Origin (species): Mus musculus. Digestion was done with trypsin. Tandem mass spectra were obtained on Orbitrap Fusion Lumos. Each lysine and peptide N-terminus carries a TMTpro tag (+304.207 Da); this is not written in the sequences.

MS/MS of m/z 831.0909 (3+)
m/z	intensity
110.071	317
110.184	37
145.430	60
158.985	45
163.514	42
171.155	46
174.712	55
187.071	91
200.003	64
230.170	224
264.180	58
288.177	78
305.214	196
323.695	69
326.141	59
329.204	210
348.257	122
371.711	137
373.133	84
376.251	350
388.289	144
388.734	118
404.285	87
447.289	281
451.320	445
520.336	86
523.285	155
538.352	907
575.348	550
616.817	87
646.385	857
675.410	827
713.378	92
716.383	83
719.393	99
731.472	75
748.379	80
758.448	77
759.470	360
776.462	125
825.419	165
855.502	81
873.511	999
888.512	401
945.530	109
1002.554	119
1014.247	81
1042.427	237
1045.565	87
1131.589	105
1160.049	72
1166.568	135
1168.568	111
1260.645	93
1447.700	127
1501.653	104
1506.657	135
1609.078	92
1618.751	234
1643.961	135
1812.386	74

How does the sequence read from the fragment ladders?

Precursor (3+) at m/z 831.0909: neutral mass 2490.251 Da.

Beginning at water plus a proton (19.018), read the y ions from the C-terminus:
y1 451.320: +432.302 = K(+304.21)
y2 538.352: +87.032 = S
y3 675.410: +137.058 = H
y4 776.462: +101.052 = T
y5 873.511: +97.049 = P
y7 1045.565: +172.054 = maybe D + G; order not shown
Subtracting the last y ion from MH+: 1445.69 = a gap of unknown composition

For the b series, read from the N-terminus and start from a proton (1.007):
b1 376.251: +375.244 = A with the terminal +304.21
b2 447.289: +71.038 = A
b3 575.348: +128.059 = Q
b4 646.385: +71.037 = A
b5 759.470: +113.085 = L/I
b6 888.512: +129.042 = E
b7 945.530: +57.018 = G
b8 1002.554: +57.024 = G
b9 1131.589: +129.035 = E
b10 1260.645: +129.056 = E
b? 1618.751: +358.106 = a gap of unknown composition

The complement of y 1045.565 lies 186.06 from b 1260.645: maybe A + D, or E + G; order not shown

The steps fix AAQALEGGEE{186.06}{172.054}PTHSK, where a mass stands for residues that they leave open. Any L could be I.

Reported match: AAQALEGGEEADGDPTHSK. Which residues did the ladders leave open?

Gap 186.06 -> AD (186.064)
Gap 172.054 -> GD (172.048)
Peptide mass: 2490.248 Da (calculated).

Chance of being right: 0.99
Interpreted peaks: imm(H) (110.07), int EG (187.07), cleaved tag (305.21), y3-H2O(2+) (329.20), a1 (348.26), int EGGE (373.13), b1 (376.25), y4(2+) (388.73), b2 (447.29), y1 (451.32), y2-H2O (520.34), y7(2+) (523.29), y2 (538.35), b3 (575.35), b4 (646.39), y3 (675.41), a5 (731.47), y4-H2O (758.45), b5 (759.47), y4 (776.46), parent-NH3(3+) (825.42), y5-H2O (855.50), y5 (873.51), b6 (888.51), b7 (945.53), b8 (1002.55), y7 (1045.57), b9 (1131.59), b10 (1260.65), b14 (1618.75)